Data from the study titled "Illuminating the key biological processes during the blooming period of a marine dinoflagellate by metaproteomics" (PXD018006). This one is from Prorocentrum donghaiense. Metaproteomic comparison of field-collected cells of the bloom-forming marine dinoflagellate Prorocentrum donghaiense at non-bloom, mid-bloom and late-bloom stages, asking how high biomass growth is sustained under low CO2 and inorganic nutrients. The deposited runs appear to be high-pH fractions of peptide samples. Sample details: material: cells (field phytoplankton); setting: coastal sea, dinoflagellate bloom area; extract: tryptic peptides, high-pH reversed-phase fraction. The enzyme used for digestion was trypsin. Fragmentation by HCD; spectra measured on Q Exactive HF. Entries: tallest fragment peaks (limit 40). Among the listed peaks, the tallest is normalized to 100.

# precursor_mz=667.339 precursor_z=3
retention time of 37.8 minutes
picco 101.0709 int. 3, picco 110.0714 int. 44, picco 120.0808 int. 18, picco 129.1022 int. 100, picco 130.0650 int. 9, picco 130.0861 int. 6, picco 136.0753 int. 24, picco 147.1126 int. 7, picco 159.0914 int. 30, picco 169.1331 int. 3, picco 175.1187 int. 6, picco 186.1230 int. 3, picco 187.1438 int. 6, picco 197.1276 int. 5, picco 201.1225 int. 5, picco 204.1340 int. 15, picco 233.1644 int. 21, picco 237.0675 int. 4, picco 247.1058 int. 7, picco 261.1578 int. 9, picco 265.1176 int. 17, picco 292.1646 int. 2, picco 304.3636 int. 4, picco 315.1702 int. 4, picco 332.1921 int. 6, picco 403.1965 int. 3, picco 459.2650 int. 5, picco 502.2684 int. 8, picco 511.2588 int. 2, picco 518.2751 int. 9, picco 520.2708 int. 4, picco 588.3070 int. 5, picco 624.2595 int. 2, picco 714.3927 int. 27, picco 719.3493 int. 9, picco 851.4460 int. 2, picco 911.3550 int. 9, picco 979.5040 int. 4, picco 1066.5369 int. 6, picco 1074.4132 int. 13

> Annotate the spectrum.
147.1126 (y1), 204.1340 (y2), 332.1921 (y3), 518.2751 (y4), 714.3927 (y6), 851.4460 (y7), 979.5040 (y9), 1066.5369 (y10), 520.2708 (b4), 511.2588 (b8(2+)), 129.1022 (y1-H2O), 130.0861 (y1-NH3), 186.1230 (y2-H2O), 315.1702 (y3-NH3), 403.1965 (b3-H2O), 502.2684 (b4-H2O), 265.1176 (a2), 169.1331 (internal PV-CO), 197.1276 (internal PV), 292.1646 (internal YK), 101.0709 (immonium Q), 110.0714 (immonium H), 136.0753 (immonium Y), 159.0914 (immonium W)

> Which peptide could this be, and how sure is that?
EYKVDIWSGAHPVWQGK (confident)

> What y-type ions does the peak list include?
y1, y2, y3, y4, y6, y7, y9 and y10.

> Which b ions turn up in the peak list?
b4 and b8.

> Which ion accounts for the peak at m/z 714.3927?
The ion y6 accounts for m/z 714.3927: the last 6 residues (PVWQGK), charge 1+.

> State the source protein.
Large ribosomal subunit protein bL31c (PCOR1329_LOCUS4491, A0ABN9PS52, Prorocentrum cordatum), residues 118 to 134.